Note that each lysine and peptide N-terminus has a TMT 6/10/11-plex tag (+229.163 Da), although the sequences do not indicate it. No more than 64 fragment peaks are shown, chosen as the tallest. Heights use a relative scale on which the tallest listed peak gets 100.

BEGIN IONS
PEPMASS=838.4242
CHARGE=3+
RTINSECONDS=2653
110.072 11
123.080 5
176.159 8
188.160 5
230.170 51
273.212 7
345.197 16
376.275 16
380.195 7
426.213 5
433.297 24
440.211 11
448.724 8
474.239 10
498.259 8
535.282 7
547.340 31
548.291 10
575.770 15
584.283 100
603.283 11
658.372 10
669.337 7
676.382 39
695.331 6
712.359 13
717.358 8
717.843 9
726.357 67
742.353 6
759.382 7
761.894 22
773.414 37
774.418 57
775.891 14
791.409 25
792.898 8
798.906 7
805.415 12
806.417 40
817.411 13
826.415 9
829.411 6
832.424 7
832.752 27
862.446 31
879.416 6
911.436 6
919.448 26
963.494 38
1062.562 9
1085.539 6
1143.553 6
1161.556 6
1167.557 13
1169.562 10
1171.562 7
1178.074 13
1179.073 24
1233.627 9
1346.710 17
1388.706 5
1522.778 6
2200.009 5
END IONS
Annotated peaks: {"376.275": "y(1) +K", "433.297": "y(2) +G", "547.340": "y(3) +N", "676.382": "y(4) +E", "791.409": "y(5) +D", "862.446": "y(6) +A", "963.494": "y(7) +T", "1062.562": "y(8) +V", "1233.627": "y(10) +GN", "1346.710": "y(11) +L", "345.197": "b(1) +D", "474.239": "b(2) +E", "603.283": "b(3) +E", "759.382": "b(4) +R", "380.195": "b(4)^2+", "448.724": "b(5)^2+ +H", "498.259": "b(6)^2+ +V", "1167.557": "b(8) +GD", "584.283": "b(8)^2+", "669.337": "b(10)^2+ +LG", "726.357": "b(11)^2+ +N", "775.891": "b(12)^2+ +V", "826.415": "b(13)^2+ +T", "919.448": "b(15)^2+ +AD", "658.372": "y(4)-H2O", "742.353": "b(4)-NH3", "879.416": "b(5)-NH3", "440.211": "b(5)-NH3^2+", "575.770": "b(8)-NH3^2+", "717.358": "b(11)-H2O^2+", "717.843": "b(11)-NH3^2+", "817.411": "b(13)-H2O^2+", "832.424": "p-H2O^3+", "832.752": "p-NH3^3+", "110.072": "imm. H", "230.170": "cleaved tag"}
Best candidate: DEERHVGDLGNVTADENGK
Confidence: almost certain
Mods: only the fixed ones
Formula: C98[13C]8H171N29[15N]2O39
Calculated monoisotopic mass: 2512.2560 Da
Precursor mass error: -2.1 ppm
Intensity explained: 67%
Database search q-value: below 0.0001
From protein: Superoxide dismutase [Cu-Zn] (SOD1, P00443)
Protein positions: 77-95
Measured neutral mass: 2512.251 Da

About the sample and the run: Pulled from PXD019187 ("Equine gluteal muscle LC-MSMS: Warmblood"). Material from Equus caballus was analysed. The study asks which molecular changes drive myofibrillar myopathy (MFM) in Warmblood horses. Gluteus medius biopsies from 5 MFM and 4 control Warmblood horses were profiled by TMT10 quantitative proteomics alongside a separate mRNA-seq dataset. The sample: strain: Warmblood; material: gluteus medius muscle; mixed groups: myofibrillar myopathy and control horses in one TMT10 set; extract: RIPA buffer protein extract, tryptic peptides. The digest was prepared with trypsin. Acquired on Q Exactive HF.